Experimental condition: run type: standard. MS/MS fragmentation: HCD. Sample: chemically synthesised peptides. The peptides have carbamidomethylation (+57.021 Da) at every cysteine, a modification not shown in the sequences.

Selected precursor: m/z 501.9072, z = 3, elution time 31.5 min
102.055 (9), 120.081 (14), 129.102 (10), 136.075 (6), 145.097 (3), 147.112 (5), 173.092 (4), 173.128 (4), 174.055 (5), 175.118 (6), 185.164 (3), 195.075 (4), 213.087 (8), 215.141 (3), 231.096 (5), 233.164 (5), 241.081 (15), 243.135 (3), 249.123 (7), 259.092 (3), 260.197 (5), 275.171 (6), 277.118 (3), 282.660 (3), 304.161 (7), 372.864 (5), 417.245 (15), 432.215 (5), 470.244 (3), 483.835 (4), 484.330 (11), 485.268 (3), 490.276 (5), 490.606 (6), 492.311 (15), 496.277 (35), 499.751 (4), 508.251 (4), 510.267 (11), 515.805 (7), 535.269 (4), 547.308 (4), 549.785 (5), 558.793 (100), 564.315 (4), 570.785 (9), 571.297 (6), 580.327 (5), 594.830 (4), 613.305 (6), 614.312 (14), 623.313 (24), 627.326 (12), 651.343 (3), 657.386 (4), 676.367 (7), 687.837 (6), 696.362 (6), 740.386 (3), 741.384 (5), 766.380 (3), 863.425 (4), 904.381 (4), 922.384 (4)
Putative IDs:
#1 EEEPRPDSFLER (99%)
Monoisotopic mass: 1502.7001 Da
Precursor mass error: -0.2 ppm
Order taken from the database: P6-D7
Peak labels:
175.12  y1
304.16  y2
417.25  y3
564.32  y4
282.66  y4(2+)
651.34  y5
863.43  y7
432.22  y7(2+)
510.27  y8(2+)
558.79  y9(2+)
372.86  y9(3+)
623.31  y10(2+)
687.84  y11(2+)
259.09  b2
549.79  y9-H2O(2+)
614.31  y10-H2O(2+)
241.08  b2-H2O
922.38  b8-H2O
102.06  a1
231.10  a2
213.09  int PD
215.14  int LE-CO
243.14  int LE
120.08  immonium F